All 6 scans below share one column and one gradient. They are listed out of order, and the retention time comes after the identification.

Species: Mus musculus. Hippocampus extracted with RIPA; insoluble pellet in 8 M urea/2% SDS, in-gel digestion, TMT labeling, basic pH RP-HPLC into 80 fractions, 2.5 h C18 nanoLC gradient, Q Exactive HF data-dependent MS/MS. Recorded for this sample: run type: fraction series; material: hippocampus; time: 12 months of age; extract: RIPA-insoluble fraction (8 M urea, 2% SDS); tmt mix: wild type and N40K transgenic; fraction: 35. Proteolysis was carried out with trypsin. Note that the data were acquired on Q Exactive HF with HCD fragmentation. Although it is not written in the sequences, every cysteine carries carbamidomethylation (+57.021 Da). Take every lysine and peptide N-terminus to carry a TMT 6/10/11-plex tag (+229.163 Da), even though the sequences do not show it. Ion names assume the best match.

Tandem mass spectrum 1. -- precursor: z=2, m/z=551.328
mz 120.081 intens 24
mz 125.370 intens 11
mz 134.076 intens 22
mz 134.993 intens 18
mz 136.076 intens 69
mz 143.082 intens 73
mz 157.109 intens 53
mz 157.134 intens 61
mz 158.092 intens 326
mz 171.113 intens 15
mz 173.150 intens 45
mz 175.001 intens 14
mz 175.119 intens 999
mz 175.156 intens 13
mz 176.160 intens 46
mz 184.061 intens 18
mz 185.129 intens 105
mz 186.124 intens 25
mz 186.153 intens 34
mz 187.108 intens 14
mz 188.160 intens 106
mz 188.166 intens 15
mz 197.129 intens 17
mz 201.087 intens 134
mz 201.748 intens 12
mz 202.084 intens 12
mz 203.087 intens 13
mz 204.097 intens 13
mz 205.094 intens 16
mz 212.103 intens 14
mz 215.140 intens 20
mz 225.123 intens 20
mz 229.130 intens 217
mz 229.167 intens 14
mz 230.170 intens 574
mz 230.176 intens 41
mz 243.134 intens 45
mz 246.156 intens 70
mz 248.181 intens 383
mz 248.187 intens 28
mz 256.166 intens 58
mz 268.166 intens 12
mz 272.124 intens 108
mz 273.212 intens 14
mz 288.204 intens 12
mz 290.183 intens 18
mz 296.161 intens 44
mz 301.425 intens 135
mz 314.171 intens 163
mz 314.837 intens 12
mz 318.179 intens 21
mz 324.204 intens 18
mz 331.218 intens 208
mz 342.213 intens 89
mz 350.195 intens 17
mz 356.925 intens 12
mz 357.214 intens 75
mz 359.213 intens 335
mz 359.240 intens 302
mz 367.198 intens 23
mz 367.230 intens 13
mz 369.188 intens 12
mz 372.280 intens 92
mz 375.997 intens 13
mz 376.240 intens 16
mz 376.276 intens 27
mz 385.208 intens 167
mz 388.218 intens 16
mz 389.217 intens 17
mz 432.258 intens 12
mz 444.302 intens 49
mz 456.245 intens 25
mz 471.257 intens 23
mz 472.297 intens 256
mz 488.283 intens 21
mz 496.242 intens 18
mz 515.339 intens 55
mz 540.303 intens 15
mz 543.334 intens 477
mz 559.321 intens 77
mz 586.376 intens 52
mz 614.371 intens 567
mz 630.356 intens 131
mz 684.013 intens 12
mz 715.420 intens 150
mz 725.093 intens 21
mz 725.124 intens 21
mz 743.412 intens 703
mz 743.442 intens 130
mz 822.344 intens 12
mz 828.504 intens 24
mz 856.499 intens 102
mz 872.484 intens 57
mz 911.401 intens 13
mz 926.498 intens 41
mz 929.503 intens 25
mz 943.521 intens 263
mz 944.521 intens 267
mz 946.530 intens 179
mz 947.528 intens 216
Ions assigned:
  143.082 internal AA
  157.109 y1-H2O+
  157.134 internal LA-CO
  158.092 y1-NH3+
  175.119 y1+
  185.129 internal LA
  201.087 internal AE
  215.140 internal EL-CO
  225.123 internal EL-H2O
  229.130 y2-NH3+
  230.170 tag ion
  243.134 internal EL
  246.156 y2+
  256.166 internal LAA
  272.124 internal AAE
  296.161 internal AEL-H2O
  314.171 internal AEL
  331.218 a1+
  342.213 y3-NH3+
  359.213 b1+
  359.240 y3+
  385.208 internal LAAE
  444.302 a2+
  471.257 y4-NH3+
  472.297 b2+
  488.283 y4+
  515.339 a3+
  543.334 b3+
  559.321 y5+
  586.376 a4+
  614.371 b4+
  630.356 y6+
  715.420 a5+
  743.412 b5+
  743.442 y7+
  828.504 a6+
  856.499 b6+
Candidate: ELAAELAR - high, 99%
Elution time: 40.5 minutes

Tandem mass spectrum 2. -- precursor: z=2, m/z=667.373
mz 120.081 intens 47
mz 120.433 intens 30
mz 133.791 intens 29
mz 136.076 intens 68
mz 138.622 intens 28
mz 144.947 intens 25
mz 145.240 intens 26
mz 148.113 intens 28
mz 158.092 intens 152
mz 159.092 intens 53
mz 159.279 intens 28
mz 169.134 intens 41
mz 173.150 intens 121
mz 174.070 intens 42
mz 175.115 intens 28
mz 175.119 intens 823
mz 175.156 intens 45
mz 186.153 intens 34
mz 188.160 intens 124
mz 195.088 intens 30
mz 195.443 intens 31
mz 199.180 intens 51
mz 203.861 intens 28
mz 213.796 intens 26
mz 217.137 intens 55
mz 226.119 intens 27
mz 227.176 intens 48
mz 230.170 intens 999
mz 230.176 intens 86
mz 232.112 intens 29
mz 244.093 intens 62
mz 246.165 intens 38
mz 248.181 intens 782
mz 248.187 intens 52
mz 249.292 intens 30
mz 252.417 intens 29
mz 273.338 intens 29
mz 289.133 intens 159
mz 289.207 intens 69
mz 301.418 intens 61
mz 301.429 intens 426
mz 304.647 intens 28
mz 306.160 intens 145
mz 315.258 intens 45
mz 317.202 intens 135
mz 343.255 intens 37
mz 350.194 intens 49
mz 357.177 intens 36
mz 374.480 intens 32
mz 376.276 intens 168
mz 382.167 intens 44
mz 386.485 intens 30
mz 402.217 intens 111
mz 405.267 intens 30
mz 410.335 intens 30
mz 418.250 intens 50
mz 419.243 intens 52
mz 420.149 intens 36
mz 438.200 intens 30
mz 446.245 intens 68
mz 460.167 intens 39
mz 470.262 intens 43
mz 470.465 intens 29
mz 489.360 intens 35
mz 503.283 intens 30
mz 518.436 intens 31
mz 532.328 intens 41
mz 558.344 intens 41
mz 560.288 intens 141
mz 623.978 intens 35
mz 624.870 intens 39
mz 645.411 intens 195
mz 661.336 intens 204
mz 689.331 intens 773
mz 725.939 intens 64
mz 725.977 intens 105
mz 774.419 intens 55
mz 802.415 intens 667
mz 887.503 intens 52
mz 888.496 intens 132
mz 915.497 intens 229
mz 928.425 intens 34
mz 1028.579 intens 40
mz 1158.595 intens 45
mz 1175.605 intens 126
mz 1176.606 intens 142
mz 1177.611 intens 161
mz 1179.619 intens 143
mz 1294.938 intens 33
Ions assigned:
  158.092 y1-NH3+
  175.119 y1+
  199.180 internal LI-CO
  227.176 internal LI
  230.170 tag ion
  244.093 internal EN
  289.133 y2-NH3+
  289.207 a1+
  306.160 y2+
  317.202 b1+
  357.177 internal NEL
  402.217 y3-NH3+
  418.250 a2+
  419.243 y3+
  446.245 b2+
  470.262 internal NELI
  532.328 y4+
  560.288 b3+
  645.411 y5+
  661.336 a4+
  689.331 b4+
  774.419 a5+
  802.415 b5+
  887.503 a6+
  888.496 y7+
  915.497 b6+
  1028.579 b7+
Candidate: SENELILMR - high, 99%
Elution time: 51.6 minutes

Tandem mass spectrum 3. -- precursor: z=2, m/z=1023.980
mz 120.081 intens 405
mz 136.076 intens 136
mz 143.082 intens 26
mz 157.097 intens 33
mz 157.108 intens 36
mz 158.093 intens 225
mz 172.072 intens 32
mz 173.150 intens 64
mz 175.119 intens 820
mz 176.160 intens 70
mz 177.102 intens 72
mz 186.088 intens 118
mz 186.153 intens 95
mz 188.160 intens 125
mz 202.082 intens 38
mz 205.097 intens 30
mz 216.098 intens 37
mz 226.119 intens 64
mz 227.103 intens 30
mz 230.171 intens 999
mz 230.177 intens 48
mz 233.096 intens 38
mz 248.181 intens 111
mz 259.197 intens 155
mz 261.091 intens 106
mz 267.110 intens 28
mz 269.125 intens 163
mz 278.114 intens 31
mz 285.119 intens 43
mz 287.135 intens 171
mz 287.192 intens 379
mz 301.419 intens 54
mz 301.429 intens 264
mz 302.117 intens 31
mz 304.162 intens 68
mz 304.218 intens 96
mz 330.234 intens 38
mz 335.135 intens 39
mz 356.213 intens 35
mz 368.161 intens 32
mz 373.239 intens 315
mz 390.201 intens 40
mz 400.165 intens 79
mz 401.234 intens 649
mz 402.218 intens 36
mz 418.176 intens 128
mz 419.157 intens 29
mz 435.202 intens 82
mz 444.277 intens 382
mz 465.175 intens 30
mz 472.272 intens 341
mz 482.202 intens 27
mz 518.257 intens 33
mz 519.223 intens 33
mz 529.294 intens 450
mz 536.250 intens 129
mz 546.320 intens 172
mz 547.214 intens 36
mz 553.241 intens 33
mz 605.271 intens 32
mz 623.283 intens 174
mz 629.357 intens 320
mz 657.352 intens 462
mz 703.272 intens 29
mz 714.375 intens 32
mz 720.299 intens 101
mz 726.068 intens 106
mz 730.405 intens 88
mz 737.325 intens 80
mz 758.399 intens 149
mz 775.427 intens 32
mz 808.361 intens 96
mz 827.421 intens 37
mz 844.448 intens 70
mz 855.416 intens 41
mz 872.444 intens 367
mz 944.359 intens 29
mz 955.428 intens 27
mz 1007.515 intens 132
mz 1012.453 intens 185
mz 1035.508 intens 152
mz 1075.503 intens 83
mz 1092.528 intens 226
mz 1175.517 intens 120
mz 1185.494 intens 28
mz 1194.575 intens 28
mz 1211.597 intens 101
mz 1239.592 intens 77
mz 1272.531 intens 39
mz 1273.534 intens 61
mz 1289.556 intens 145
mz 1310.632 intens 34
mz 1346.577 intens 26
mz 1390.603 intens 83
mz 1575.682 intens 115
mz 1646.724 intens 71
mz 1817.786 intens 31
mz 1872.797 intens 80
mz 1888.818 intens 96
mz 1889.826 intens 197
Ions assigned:
  120.081 immonium F
  136.076 immonium Y
  157.108 y1-H2O+
  158.093 y1-NH3+
  175.119 y1+
  177.102 internal GF-CO
  186.088 internal NA
  202.082 internal NS
  205.097 internal GF
  216.098 internal TN
  230.171 tag ion
  233.096 internal TM
  259.197 a1+
  261.091 internal ME
  278.114 internal NY
  287.135 y2-NH3+
  287.192 b1+
  304.162 y2+
  335.135 internal NYG
  368.161 internal YGF
  373.239 a2+
  401.234 b2+
  418.176 y3-NH3+
  435.202 y3+
  444.277 a3+
  472.272 b3+
  482.202 internal NYGF
  519.223 y4-NH3+
  529.294 b4+
  536.250 y4+
  605.271 y5-H2O+
  623.283 y5+
  629.357 a5+
  657.352 b5+
  720.299 y6-NH3+
  730.405 a6+
  737.325 y6+
  758.399 b6+
  808.361 y7+
  844.448 a7+
  855.416 b7-NH3+
  872.444 b7+
  955.428 y8+
  1007.515 a8+
  1012.453 y9+
  1035.508 b8+
  1075.503 b9-NH3+
  1092.528 b9+
  1175.517 y10+
  1211.597 a10+
  1239.592 b10+
  1272.531 y11-NH3+
  1273.534 y11-NH3+ M+1
  1289.556 y11+
  1310.632 b11+
  1390.603 y12+
  1575.682 y14+
  1646.724 y15+
Candidate: GNAGQTNYGFANSTMER - high, 99%
Elution time: 35.6 minutes

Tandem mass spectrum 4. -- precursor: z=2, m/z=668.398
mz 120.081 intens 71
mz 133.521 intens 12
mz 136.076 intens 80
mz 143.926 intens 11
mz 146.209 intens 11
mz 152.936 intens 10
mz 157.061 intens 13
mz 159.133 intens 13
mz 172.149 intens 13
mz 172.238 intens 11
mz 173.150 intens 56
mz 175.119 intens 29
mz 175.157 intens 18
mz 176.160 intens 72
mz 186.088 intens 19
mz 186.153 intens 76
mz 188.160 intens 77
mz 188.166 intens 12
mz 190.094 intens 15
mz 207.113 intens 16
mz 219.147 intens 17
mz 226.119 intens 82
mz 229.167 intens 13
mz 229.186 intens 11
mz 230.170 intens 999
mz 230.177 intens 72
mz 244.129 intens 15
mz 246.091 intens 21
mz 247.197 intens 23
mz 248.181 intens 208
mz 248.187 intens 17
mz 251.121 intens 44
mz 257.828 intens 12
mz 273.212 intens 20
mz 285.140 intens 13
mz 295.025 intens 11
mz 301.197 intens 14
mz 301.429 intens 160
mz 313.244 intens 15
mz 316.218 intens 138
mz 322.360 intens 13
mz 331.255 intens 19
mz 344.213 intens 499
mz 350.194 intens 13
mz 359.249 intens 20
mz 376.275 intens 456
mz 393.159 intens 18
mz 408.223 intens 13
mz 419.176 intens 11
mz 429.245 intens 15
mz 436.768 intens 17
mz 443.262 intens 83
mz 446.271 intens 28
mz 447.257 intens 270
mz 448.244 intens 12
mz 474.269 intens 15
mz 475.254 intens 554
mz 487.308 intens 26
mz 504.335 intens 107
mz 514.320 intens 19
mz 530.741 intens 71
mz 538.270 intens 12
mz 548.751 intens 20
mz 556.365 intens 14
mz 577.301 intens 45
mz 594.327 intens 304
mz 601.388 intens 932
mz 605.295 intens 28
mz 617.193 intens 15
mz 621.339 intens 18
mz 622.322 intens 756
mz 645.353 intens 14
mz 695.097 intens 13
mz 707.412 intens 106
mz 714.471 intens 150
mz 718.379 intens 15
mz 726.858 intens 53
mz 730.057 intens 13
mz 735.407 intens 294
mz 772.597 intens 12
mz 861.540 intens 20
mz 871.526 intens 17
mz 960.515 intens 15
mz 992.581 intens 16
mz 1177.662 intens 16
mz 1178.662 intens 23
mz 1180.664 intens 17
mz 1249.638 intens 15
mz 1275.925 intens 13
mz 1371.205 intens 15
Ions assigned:
  120.081 immonium F
  226.119 internal PQ
  230.170 tag ion
  316.218 a1+
  344.213 b1+
  359.249 y1-NH3+
  376.275 y1+
  447.257 a2+
  475.254 b2+
  487.308 y2-NH3+
  504.335 y2+
  594.327 a3+
  601.388 y3+
  605.295 b3-NH3+
  622.322 b3+
  707.412 a4+
  714.471 y4+
  718.379 b4-NH3+
  735.407 b4+
  861.540 y5+
  960.515 b6+
  992.581 y6+
Candidate: NMFLPQK - high, 99%
Elution time: 56.1 minutes

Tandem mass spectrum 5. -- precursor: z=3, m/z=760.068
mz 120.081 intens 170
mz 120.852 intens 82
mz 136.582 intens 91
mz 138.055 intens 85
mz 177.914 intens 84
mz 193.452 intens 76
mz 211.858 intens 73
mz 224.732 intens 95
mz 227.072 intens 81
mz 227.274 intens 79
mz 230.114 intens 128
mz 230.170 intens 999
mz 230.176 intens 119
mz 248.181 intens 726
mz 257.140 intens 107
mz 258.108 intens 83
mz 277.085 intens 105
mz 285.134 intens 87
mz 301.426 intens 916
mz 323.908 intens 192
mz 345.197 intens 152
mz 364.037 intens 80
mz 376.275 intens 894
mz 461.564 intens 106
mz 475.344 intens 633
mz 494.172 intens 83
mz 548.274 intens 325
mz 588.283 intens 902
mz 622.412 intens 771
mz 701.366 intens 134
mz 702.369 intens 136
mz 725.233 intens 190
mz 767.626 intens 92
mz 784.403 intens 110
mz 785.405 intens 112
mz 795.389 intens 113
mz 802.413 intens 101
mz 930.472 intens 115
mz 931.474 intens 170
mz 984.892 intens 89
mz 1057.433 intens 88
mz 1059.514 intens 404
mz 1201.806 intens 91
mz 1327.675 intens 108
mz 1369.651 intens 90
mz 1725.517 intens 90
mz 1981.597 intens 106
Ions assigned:
  120.081 immonium F
  230.114 internal TQ
  230.170 tag ion
  257.140 internal HF-CO
  258.108 internal QE
  277.085 internal M(ox)E
  285.134 internal HF
  345.197 b1+
  376.275 y1+
  475.344 y2+
  588.283 b3+
  622.412 y3+
  701.366 b4+
  784.403 b5-H2O+
  785.405 b5-H2O+ M+1
  802.413 b5+
  930.472 b6+
  1059.514 b7+
Candidate: DQDLTQEIAM(ox)EHFVK - high, 99%
Elution time: 69.0 minutes

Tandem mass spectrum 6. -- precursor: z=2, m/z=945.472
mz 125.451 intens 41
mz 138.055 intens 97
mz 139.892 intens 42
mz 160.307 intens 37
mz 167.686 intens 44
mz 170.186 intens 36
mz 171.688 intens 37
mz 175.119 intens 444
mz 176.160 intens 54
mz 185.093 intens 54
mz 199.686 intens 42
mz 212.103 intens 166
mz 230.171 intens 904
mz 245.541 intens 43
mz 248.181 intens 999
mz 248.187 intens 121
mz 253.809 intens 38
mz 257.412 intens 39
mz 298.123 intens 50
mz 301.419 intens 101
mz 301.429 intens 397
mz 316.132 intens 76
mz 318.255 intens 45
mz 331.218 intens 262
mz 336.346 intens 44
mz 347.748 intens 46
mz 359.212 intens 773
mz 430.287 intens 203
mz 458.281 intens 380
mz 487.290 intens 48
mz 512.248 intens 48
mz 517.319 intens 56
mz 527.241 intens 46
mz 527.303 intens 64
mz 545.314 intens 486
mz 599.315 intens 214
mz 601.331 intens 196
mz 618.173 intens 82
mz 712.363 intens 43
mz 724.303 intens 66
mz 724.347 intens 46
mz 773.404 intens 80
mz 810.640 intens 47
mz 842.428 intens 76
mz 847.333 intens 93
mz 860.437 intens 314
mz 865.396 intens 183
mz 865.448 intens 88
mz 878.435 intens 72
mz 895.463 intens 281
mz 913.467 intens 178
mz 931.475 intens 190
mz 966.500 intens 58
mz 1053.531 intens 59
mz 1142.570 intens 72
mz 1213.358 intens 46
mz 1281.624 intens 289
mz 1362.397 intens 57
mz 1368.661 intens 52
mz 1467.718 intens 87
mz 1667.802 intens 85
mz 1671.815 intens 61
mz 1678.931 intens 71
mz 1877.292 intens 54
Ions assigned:
  175.119 y1+
  230.171 tag ion
  298.123 internal SPM-H2O
  316.132 internal SPM
  331.218 a1+
  359.212 b1+
  430.287 a2+
  458.281 b2+
  517.319 a3+
  527.303 b3-H2O+
  545.314 b3+
  601.331 y5+
  773.404 b5+
  842.428 b6-H2O+
  860.437 b6+
  895.463 y8-CH4SO+
  913.467 b7-H2O+
  931.475 b7+
  966.500 y9-CH4SO+
  1053.531 y10-CH4SO+
  1142.570 b9+
  1281.624 y12-CH4SO+
  1368.661 y13-CH4SO+
  1467.718 y14-CH4SO+
Candidate: EVSPMSAPNM(ox)PSIER - high, 99%
Elution time: 40.9 minutes